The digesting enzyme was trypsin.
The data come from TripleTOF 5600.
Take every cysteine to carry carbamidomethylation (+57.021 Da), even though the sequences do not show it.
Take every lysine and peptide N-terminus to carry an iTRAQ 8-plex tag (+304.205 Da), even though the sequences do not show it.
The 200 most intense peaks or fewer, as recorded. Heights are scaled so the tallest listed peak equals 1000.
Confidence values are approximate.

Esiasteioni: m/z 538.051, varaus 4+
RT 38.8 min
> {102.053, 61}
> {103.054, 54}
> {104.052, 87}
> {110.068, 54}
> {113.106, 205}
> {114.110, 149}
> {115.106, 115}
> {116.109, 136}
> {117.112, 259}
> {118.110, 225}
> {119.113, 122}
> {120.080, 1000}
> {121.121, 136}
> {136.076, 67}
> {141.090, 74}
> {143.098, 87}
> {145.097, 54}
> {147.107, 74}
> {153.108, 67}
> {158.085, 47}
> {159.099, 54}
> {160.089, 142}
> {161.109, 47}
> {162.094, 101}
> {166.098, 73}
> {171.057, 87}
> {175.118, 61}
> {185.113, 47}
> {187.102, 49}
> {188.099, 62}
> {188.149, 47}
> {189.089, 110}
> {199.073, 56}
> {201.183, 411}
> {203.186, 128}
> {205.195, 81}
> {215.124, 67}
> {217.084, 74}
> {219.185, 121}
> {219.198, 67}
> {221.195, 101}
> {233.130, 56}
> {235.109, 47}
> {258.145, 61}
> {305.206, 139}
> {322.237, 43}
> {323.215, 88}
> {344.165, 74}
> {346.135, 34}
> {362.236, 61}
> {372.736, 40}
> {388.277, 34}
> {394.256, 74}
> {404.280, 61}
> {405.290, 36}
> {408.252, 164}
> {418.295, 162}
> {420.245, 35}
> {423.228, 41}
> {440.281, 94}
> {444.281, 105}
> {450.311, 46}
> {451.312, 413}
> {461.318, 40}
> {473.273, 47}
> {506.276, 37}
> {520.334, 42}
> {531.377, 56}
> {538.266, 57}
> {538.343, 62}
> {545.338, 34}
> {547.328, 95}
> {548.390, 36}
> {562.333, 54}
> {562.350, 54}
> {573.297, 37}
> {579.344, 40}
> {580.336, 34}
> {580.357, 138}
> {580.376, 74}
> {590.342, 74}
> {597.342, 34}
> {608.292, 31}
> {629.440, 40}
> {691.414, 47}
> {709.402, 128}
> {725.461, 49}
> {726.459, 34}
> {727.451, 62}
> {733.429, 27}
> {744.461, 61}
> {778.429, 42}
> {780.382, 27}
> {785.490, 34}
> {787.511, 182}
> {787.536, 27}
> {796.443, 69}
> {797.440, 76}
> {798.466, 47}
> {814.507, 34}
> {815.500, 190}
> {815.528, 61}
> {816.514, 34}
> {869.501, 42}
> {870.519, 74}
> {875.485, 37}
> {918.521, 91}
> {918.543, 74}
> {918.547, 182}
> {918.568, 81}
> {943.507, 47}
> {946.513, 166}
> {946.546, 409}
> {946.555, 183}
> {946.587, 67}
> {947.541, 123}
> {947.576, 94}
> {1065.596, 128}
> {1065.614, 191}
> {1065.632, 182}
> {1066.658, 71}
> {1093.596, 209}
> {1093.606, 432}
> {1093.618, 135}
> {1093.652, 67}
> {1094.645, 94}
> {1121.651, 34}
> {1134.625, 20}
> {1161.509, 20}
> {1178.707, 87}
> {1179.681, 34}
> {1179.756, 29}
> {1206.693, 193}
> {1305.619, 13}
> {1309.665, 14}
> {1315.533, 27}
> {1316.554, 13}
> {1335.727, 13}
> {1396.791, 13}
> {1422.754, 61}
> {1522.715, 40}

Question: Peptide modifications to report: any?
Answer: No, none.

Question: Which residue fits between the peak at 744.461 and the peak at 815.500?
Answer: They sit 71.039 apart, and that matches alanine (A) (residue mass 71.037).

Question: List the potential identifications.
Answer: RPVSAMFIFSEEK (almost certain)

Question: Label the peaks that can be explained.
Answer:
451.31 y1
946.55 b6
117.11 reporter ion
118.11 reporter ion
113.11 reporter ion
1206.69 b8
1065.61 a7
815.50 b5
918.55 a6
787.51 a5
408.25 b5++
114.11 reporter ion
580.36 y2
116.11 reporter ion
121.12 reporter ion
1093.62 b7
709.40 y3
947.54 b6 M+1
119.11 reporter ion
115.11 reporter ion
104.05 immonium M
796.44 y4
727.45 b4-NH3
102.05 immonium E
258.15 internal VSA
744.46 b4
1422.75 b10-H2O
562.35 y2-H2O
798.47 b5-NH3
943.51 y5
778.43 y4-H2O
461.32 b1
629.44 a3
372.74 b4++
1335.73 b9-H2O

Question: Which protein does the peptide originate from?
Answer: Nucleolar transcription factor 1 (Ubtf, P25976), residues 409 to 421.